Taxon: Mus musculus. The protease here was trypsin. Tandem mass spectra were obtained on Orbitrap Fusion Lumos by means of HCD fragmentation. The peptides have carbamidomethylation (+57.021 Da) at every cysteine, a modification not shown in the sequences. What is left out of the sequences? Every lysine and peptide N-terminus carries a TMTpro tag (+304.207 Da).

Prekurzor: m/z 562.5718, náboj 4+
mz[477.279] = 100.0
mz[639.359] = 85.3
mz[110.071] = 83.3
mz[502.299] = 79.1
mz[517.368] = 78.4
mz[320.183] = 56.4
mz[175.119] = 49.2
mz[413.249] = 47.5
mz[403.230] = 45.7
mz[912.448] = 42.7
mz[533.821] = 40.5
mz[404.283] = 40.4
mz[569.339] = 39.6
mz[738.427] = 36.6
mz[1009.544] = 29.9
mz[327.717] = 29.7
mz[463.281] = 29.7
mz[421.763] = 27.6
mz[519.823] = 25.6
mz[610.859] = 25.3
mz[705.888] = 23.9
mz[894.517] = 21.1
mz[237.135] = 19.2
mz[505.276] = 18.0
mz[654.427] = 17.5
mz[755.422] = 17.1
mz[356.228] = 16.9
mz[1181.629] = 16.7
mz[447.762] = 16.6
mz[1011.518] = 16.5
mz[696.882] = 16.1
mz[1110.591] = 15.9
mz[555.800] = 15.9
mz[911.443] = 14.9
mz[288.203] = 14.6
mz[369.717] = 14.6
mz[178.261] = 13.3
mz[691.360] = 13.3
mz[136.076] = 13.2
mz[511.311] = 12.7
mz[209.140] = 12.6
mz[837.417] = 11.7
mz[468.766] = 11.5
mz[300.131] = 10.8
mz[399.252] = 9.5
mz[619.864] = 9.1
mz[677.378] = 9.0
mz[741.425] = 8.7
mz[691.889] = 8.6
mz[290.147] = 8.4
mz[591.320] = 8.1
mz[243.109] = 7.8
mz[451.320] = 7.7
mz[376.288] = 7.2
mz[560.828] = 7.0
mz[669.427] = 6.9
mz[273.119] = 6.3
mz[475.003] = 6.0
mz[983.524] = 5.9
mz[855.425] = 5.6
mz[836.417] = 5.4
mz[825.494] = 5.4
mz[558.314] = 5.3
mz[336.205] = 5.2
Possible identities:
#1 VIHGNQIATN(deam)GVVHVIDR: 99%
Modified residues: deamidation on N10
Formula: C92[13C]7H164N28[15N]2O29
Mass error: +5.6 ppm
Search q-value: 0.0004
Protein: Periostin (Postn, Q62009)
Protein's organism: Mus musculus
Fragment assignments: 175.12 y1+ +R, 290.15 y2+ +D, 403.23 y3+ +I, 502.30 y4+ +V, 639.36 y5+ +H, 320.18 y5++, 738.43 y6+ +V, 369.72 y6++, 894.52 y8+ +GV, 447.76 y8++, 1009.54 y9+ +N(deam), 505.28 y9++, 1110.59 y10+ +T, 555.80 y10++, 1181.63 y11+ +A, 591.32 y11++, 404.28 b1+ +V, 517.37 b2+ +I, 654.43 b3+ +H, 327.72 b3++, 356.23 b4++ +G, 825.49 b5+ +N, 413.25 b5++, 477.28 b6++ +Q, 533.82 b7++ +I, 569.34 b8++ +A, 619.86 b9++ +T, 677.38 b10++ +N(deam), 705.89 b11++ +G, 755.42 b12++ +V, 273.12 y2-NH3+, 468.77 b6-NH3++, 560.83 b8-NH3++, 610.86 b9-H2O++, 696.88 b11-H2O++, 376.29 a1+, 558.31 parent-NH3++++, 209.14 int. VH-CO, 237.14 int. VH, 243.11 int. NQ, 300.13 int. GNQ, 336.21 int. VVH, 110.07 imm(H)